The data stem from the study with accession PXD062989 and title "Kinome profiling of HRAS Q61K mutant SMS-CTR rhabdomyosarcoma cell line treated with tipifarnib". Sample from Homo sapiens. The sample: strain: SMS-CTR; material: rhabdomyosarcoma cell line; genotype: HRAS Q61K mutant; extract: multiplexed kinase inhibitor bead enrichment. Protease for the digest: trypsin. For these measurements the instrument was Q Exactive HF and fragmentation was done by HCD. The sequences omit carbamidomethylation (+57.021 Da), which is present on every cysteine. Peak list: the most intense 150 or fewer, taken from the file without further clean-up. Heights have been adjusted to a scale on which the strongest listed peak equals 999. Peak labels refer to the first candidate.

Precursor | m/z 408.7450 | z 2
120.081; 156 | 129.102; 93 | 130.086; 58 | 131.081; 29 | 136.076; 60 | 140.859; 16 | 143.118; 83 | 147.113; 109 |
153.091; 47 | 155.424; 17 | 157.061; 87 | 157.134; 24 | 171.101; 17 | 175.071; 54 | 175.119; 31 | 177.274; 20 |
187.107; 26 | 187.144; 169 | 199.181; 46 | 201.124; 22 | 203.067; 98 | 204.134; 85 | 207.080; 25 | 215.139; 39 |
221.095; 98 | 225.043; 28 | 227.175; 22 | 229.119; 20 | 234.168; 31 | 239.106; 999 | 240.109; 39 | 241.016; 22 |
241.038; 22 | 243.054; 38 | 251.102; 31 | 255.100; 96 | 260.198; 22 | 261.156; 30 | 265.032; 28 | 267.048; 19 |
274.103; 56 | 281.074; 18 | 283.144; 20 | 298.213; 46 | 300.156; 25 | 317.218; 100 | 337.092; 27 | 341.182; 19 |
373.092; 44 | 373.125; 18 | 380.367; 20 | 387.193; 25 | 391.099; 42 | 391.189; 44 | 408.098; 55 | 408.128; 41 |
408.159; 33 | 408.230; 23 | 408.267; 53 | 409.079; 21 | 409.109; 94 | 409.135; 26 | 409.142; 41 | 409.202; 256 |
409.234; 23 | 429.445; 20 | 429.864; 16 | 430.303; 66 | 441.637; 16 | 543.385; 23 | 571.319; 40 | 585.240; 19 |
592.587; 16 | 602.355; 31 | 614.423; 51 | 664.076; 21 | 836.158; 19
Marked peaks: y1 147.113 | y2 204.134 | y3 317.218 | y4 430.303 | y5 543.385 | y6 614.423 | b2 203.067 | b3 274.103 | y1-H2O 129.102 | y1-NH3 130.086 | y2-NH3 187.107 | a2 175.071
Proposed peptides:
1) SDALILGK [very high]
Chemical formula: C36H65N9O12; Precursor mass error: +0.2 ppm; Cleavages seen: 6 of 7; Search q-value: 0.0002; Order not fixed by the main ion series: S1-D2